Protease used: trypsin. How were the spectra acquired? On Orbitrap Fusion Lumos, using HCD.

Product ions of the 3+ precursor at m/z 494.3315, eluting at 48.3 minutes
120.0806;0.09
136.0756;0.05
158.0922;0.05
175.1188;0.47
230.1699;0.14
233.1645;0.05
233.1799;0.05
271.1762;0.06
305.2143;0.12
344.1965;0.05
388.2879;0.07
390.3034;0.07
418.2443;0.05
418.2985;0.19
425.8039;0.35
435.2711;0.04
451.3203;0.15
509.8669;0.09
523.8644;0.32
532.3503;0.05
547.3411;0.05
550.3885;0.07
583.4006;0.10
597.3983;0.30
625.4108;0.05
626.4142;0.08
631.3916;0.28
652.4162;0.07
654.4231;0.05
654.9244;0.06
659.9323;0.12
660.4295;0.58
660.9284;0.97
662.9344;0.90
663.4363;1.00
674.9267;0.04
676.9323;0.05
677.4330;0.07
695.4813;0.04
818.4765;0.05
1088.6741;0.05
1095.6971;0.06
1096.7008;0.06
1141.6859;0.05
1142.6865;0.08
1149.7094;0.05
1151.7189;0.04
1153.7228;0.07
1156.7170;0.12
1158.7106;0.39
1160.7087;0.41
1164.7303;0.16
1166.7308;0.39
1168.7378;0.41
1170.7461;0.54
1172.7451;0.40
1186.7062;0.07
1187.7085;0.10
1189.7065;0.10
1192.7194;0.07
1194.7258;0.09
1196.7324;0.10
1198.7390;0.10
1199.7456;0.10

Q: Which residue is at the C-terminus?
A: Residue: arginine (R).

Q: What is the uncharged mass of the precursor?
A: By the relation M = (m/z − 1.00728) × 3, M is 1479.973 Da.

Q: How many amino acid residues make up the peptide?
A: It has 7 residues.

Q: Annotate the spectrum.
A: y1 +R (175.12) | y3 +FI (435.27) | y5 +PV (631.39) | y6^2 +K(+304.21) (532.35) | b1 +(+304.21)-L (418.30) | b2^2 +K(+304.21) (425.80) | b4^2 +PV (523.86) | b5^2 +F (597.40) | y1-17 (158.09) | y2-17 (271.18) | y3-17 (418.24) | a1 (390.30) | internal-PVF (344.20) | F immonium (120.08) | whole tag (305.21)

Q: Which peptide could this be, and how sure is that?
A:
1) (+304.21)-LK(+304.21)PVFIR, near certain, 99%

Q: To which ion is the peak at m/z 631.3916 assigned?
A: m/z 631.3916, ion y5, the last 5 residues (PVFIR), charge 1+.